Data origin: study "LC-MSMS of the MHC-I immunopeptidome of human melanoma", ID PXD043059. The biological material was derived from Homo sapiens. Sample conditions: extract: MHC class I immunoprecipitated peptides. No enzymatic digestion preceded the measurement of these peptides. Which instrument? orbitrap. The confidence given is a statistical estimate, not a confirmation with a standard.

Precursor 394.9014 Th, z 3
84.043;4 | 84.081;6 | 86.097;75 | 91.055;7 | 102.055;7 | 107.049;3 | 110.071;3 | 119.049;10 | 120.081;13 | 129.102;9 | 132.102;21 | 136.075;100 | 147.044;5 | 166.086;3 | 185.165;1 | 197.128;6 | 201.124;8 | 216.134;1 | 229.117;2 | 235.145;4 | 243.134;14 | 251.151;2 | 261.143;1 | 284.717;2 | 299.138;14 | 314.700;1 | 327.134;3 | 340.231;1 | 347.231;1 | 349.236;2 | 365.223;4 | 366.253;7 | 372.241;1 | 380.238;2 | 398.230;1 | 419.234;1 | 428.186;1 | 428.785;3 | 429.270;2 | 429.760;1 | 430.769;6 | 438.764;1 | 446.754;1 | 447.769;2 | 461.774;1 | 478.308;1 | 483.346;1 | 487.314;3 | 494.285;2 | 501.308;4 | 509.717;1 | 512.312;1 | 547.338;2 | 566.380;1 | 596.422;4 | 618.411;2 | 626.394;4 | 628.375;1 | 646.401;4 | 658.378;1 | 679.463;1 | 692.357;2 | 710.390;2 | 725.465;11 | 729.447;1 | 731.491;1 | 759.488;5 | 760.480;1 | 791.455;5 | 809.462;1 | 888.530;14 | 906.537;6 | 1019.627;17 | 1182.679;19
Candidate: YYVRKVLEL
Est. probability: 0.99
Calculated monoisotopic mass: 1181.6808 Da; Precursor mass error: +1.3 ppm; Bonds covered: 6 of 8; From protein: Protein bicaudal D homolog 2 (BICD2, Q8TD16); Taxon: Homo sapiens; Neutral mass: 1181.682 Da; Residues whose order the peaks leave open: V3-K5
Ions assigned:
immonium E-H2O	84.043
immonium K-NH3	84.081
immonium L/I	86.097
immonium E	102.055
y1	132.102
immonium Y	136.075
y2-H2O	243.134
y2	261.143
a2	299.138
b2	327.134
y7(2+)	428.785
b7(2+)	461.774
y8-H2O(2+)	501.308
b5	710.390
b6-H2O	791.455
b6	809.462
y8	1019.627
precursor	1182.679